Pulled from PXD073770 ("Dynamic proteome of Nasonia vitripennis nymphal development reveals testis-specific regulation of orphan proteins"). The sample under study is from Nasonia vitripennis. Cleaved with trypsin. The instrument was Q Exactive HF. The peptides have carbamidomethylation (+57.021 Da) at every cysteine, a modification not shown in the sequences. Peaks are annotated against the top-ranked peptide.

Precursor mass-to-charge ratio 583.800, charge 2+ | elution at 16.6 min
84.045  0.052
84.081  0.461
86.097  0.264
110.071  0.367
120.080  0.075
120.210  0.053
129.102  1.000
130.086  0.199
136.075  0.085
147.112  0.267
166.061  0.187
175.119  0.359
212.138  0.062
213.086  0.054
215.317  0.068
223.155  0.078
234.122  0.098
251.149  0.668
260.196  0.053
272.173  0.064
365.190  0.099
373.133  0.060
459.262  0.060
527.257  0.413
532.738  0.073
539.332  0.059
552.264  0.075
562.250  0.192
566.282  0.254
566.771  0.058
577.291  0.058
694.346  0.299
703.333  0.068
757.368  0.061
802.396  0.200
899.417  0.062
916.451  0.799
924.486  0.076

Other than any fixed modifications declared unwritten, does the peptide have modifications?
Modifications to report: none.

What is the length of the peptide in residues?
The peptide is 10 residues long.

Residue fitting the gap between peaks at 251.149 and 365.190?
Gap of 114.041 observed, consistent with residue mass 114.043 for asparagine (N).

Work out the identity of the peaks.
175.119 (y1 +R) | 459.262 (y4 +NVA) | 703.333 (y6 +DE) | 802.396 (y7 +V) | 916.451 (y8 +N) | 527.257 (y9²⁺ +H) | 251.149 (b2 +LH) | 365.190 (b3 +N) | 899.417 (y8-NH3) | 562.250 (b5-NH3) | 223.155 (a2) | 84.045 (immonium E-H2O) | 86.097 (immonium L/I) | 110.071 (immonium H)

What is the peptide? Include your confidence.
LHNVDENVAR (almost certain)